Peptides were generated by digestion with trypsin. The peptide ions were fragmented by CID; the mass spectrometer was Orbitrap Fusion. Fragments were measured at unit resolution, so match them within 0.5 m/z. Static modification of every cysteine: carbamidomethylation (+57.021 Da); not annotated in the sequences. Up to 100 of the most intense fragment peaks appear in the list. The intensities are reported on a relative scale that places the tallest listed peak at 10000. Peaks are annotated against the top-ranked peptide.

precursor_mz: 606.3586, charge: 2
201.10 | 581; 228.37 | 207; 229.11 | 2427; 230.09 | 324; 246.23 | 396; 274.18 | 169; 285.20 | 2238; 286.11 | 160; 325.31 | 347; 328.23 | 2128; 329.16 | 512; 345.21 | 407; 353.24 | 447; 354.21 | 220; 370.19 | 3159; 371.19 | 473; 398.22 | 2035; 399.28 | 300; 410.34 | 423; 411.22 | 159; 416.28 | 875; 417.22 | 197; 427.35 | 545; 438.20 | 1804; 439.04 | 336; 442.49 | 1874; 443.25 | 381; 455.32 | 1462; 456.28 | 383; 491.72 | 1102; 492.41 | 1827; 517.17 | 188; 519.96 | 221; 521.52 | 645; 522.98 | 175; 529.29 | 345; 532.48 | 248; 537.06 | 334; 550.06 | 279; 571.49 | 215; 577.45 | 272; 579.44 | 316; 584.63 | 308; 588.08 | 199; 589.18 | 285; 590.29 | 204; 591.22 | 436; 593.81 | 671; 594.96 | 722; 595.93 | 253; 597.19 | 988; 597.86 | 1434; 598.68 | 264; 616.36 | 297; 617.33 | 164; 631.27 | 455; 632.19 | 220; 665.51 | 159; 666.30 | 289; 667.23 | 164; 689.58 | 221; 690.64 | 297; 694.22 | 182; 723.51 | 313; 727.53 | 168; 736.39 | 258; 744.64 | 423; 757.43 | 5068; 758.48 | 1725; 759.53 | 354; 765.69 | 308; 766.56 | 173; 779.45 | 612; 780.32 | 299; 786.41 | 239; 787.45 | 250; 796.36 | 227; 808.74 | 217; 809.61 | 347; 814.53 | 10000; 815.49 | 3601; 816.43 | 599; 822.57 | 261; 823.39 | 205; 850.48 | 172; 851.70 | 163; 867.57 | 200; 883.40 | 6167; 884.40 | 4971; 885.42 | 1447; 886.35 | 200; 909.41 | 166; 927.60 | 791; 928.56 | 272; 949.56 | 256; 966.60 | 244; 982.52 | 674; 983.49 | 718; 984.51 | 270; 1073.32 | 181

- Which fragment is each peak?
  m/z 246.23: y2
m/z 345.21: y3
m/z 416.28: y4
m/z 529.29: y5
m/z 757.43: y7
m/z 814.53: y8
m/z 927.60: y9
m/z 285.20: b3
m/z 398.22: b4
m/z 455.32: b5
m/z 966.60: b10
m/z 229.11: y2-NH3
m/z 328.23: y3-NH3
m/z 438.20: b5-NH3
m/z 666.30: b7-NH3
m/z 779.45: b8-NH3
m/z 949.56: b10-NH3
m/z 370.19: a4
m/z 427.35: a5
m/z 597.19: parent-H2O^2
m/z 417.22: y4 M+1
m/z 439.04: b5-NH3 M+1
m/z 456.28: b5 M+1
m/z 667.23: b7-NH3 M+1
m/z 758.48: y7 M+1
m/z 780.32: b8-NH3 M+1
m/z 815.49: y8 M+1
m/z 928.56: y9 M+1

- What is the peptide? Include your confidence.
  LGNIGPMLAVAR
Estimated confidence: near certain

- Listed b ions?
  b3, b4, b5 and b10.

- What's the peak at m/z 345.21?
  m/z 345.21 is assigned as y3, that is, the last 3 residues (VAR), charge 1+.

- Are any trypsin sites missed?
  None present.

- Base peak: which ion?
  The ion observed at m/z 814.53 is y8. It represents the last 8 residues (GPMLAVAR), charge 1+.